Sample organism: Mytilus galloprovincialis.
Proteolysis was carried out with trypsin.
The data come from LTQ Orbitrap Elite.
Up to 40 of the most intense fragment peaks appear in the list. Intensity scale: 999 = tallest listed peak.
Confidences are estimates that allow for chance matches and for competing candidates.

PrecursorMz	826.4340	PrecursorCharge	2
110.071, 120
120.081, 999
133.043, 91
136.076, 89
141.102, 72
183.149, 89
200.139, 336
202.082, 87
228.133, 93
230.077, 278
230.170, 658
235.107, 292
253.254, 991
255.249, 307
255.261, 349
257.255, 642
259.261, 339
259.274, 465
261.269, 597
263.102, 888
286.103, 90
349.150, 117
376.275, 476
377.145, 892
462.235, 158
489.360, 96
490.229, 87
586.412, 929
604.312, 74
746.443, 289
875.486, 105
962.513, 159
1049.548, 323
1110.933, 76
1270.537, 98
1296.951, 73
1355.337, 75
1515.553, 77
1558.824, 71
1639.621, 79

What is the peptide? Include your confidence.
FDNLISSEC[Carbamidomethyl]PLK[TMT6plex] [confident, 99%]

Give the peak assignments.
120.08: immonium F
133.04: immonium C(cam)
200.14: internal NL-CO
202.08: internal DN-CO
228.13: internal NL
230.08: internal DN
230.17: intact tag
235.11: a2
263.10: b2
349.15: a3
376.28: y1
377.15: b3
462.24: a4
489.36: y2
490.23: b4
586.41: y3
746.44: y4
875.49: y5
962.51: y6
1049.55: y7

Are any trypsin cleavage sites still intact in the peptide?
Zero missed sites.